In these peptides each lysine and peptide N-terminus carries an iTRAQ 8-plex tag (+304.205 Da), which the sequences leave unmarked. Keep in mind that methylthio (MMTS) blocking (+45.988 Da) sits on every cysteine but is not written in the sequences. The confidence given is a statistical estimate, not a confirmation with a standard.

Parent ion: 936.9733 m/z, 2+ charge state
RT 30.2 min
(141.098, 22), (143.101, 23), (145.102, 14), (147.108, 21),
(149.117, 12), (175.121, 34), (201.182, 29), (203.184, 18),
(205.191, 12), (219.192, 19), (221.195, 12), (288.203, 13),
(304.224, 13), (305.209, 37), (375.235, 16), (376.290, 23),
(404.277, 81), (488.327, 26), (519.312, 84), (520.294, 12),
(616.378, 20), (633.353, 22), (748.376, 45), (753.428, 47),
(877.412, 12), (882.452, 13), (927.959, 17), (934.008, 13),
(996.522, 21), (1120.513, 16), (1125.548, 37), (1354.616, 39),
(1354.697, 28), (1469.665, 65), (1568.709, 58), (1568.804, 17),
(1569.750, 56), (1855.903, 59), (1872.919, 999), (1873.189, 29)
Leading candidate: VDNDENEHQLSLR
Conf.: very strong
Modified residues: only the fixed ones
Matched intensity: 32%
Cleavages seen: 11 of 12
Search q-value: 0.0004
Taxon: Homo sapiens
Order not shown by the fragments: N6-E7
Labelled peaks: 175.121 y1; 288.203 y2; 375.235 y3; 376.290 a1; 404.277 b1; 488.327 y4; 519.312 b2; 616.378 y5; 633.353 b3; 748.376 b4; 753.428 y6; 877.412 b5; 927.959 parent-H2O^2+; 996.522 y8; 1120.513 b7; 1125.548 y9; 1354.616 y11; 1469.665 y12; 1568.709 b11-NH3

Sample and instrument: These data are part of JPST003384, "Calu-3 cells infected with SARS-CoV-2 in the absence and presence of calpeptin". The sample is from Homo sapiens. Experimental condition: strain: Calu-3; material: cells. Digest: trypsin. Analysis was carried out on TripleTOF 5600.